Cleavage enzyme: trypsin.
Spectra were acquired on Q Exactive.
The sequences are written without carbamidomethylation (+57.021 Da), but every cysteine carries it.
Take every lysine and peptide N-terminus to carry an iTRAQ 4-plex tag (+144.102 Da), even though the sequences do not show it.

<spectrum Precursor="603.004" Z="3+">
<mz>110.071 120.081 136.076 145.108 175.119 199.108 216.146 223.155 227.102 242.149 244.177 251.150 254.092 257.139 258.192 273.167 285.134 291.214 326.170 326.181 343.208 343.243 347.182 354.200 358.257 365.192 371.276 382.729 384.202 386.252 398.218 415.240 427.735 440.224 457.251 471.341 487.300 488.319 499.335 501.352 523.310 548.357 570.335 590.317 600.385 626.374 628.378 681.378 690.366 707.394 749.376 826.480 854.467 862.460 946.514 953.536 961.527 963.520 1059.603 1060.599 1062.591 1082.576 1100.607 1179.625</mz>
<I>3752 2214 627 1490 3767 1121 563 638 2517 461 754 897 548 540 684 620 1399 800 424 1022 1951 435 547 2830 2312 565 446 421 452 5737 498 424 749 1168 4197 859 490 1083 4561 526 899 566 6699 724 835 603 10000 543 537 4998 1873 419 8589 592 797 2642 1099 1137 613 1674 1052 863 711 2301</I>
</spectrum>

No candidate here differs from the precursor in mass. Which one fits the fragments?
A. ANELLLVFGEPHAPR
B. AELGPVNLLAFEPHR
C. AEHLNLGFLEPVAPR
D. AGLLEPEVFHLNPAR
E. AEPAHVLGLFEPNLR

The answer is D. Matching b and y ions: 3 for A, 2 for B, 3 for C, 18 for D and 2 for E.

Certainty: 99%
Peak assignments:
* 175.12 = y1
* 343.21 = y3
* 457.25 = y4
* 570.34 = y5
* 707.39 = y6
* 354.20 = y6(2+)
* 427.74 = y7(2+)
* 1082.58 = y9
* 1179.63 = y10
* 590.32 = y10(2+)
* 216.15 = b1
* 273.17 = b2
* 386.25 = b3
* 499.34 = b4
* 628.38 = b5
* 854.47 = b7
* 953.54 = b8
* 1100.61 = b9
* 326.18 = y3-17
* 440.22 = y4-17
* 690.37 = y6-17
* 358.26 = a3
* 471.34 = a4
* 600.39 = a5
* 826.48 = a7
* 199.11 = int EP-28
* 223.16 = int HL-28
* 227.10 = int EP
* 251.15 = int HL
* 257.14 = int FH-28
* 285.13 = int FH
* 326.17 = int PEV
* 365.19 = int HLN
* 384.20 = int VFH
* 398.22 = int FHL
* 110.07 = imm. H
* 120.08 = imm. F
* 145.11 = intact tag